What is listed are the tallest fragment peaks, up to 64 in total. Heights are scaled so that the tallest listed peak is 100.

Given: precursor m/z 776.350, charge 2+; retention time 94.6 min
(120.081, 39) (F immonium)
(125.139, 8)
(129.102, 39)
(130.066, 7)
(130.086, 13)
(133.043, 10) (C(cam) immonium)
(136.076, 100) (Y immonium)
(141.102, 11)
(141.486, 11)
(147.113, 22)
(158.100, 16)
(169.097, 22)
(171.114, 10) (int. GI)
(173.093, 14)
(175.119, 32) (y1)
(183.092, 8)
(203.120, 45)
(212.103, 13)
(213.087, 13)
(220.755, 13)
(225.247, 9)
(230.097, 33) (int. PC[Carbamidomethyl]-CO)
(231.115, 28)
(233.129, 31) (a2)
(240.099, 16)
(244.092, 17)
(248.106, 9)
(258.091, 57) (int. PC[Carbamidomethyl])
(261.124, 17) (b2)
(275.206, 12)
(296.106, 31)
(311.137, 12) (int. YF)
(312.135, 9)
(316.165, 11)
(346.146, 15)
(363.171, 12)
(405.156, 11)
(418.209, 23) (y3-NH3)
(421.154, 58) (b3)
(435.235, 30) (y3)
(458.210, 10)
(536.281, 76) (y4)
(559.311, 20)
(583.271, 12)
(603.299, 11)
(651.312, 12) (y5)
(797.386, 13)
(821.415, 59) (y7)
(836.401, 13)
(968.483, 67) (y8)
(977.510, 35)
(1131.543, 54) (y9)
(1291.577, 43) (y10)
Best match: YPC[Carbamidomethyl]YFGIDTPYR, 0.99
Mods: carbamidomethylation on C3
Theoretical neutral mass: 1550.6864 Da
Explained intensity: 58%
Neutral mass: 1550.685 Da
Order not fixed by the main ion series: Y1-P2, G6-I7, P10-Y11

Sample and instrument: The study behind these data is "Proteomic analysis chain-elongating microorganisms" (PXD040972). The sample: organism: Clostridium kluyveri-dominated enrichment culture; material: cell pellet; medium: mineral medium. Enzymatic digestion was performed using trypsin. Precursors were fragmented using HCD; instrument: Q Exactive.